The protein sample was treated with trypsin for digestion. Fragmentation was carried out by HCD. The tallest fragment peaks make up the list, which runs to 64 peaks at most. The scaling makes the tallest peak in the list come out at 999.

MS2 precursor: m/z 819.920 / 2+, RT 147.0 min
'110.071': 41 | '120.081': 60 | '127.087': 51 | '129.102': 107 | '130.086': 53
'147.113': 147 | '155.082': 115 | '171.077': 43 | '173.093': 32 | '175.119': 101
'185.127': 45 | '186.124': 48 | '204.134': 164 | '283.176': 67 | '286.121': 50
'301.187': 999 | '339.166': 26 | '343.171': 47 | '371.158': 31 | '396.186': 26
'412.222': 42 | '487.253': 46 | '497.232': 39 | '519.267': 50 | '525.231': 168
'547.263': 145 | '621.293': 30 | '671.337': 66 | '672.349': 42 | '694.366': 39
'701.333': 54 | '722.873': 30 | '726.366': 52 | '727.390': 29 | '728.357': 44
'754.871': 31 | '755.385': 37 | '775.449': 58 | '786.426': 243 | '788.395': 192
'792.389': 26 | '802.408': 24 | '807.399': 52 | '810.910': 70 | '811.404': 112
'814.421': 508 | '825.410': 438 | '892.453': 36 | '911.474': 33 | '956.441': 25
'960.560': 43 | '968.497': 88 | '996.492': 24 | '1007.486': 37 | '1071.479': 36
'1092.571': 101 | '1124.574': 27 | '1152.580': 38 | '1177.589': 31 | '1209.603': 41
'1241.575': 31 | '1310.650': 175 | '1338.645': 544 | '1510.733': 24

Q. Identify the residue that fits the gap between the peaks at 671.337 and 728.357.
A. The distance between the peaks is 57.020, which fits the residue mass of glycine (G), 57.021.

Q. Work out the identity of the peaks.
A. 147.11 = y1 +K, 204.13 = y2 +G, 301.19 = y3 +P, 487.25 = y5 +GE, 671.34 = y7 +PS, 728.36 = y8 +G, 825.41 = y9 +P, 1092.57 = y12 +PGL, 343.17 = b3 +GER, 547.26 = b5 +GF, 701.33 = b7 +PG, 814.42 = b8 +L, 911.47 = b9 +P, 968.50 = b10 +G, 1152.58 = b12 +PS, 1209.60 = b13 +G, 1338.65 = b14 +E, 129.10 = y1-H2O, 130.09 = y1-NH3, 186.12 = y2-H2O, 283.18 = y3-H2O, 412.22 = y4-H2O, 807.40 = y9-H2O, 519.27 = a5, 786.43 = a8, 1310.65 = a14, 810.91 = p-H2O^2, 811.40 = p-NH3^2, 127.09 = int PG-CO, 155.08 = int PG, 339.17 = int PGPS, 371.16 = int PSGE, 396.19 = int PGPSG, 525.23 = int PGPSGE, 120.08 = imm F

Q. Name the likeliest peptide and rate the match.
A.
1. GERGFPGLPGPSGEPGK 90%

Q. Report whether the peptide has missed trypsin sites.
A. Uncut after R3; total 1.